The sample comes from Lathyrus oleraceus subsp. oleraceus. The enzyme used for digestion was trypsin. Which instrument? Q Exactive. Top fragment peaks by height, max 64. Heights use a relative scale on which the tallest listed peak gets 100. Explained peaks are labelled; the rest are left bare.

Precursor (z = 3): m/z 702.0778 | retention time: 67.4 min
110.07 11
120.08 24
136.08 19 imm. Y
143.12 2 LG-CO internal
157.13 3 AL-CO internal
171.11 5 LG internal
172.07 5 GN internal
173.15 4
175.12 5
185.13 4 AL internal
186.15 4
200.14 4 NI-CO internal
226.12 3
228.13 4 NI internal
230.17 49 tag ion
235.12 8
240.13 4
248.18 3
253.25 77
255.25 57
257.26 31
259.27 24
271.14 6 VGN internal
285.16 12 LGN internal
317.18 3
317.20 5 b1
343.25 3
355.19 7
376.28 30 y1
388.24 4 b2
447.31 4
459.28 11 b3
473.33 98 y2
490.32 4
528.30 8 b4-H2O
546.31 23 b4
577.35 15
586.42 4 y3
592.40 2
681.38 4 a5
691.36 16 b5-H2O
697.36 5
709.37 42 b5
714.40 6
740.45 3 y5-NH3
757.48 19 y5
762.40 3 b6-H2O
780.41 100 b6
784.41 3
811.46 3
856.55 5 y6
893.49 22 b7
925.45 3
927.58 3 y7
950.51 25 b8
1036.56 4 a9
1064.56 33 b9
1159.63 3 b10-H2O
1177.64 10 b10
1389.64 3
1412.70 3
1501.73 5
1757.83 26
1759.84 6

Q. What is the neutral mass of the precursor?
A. The m/z less the proton mass (1.00728), all multiplied by 3, is 2103.212 Da.

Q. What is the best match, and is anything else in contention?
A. (tmt)-SAASYALGNIAVGNLPK(tmt) [high, 99%]

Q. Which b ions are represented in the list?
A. b1, b2, b3, b4, b5, b6, b7, b8, b9 and b10.

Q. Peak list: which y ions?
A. y1, y2, y3, y5, y6 and y7.

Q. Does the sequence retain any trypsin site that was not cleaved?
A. Zero missed sites.